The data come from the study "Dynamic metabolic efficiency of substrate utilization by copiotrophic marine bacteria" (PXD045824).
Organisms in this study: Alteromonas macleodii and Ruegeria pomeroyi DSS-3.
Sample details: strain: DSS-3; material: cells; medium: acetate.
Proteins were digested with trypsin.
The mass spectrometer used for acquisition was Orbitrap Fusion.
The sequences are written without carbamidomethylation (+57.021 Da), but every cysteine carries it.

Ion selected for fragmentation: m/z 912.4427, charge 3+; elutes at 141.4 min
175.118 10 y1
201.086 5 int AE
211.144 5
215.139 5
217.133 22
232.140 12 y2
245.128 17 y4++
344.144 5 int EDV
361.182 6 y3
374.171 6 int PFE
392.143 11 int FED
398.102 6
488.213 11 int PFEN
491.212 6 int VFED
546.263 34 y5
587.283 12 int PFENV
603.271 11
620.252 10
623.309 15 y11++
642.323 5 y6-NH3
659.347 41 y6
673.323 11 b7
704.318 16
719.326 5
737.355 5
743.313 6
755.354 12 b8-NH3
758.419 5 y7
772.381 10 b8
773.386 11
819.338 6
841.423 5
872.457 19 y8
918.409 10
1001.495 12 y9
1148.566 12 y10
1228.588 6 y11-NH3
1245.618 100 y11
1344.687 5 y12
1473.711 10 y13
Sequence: GSNTAELVFEDVEVPFENVLGQEGR (confident)
PTMs: none
Molecular formula: C119H183N31O43
Monoisotopic mass: 2734.3086 Da
Precursor mass error: -0.9 ppm
Bonds covered: 15 of 24
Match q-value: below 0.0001
Protein: Isovaleryl-CoA dehydrogenase, mitochondrial (ivD, Q5LPQ5)
Protein positions: 211-235
Organism: Ruegeria pomeroyi
Precursor neutral mass: 2734.306 Da
Order not fixed by the main ion series: G1-L7, F9-V12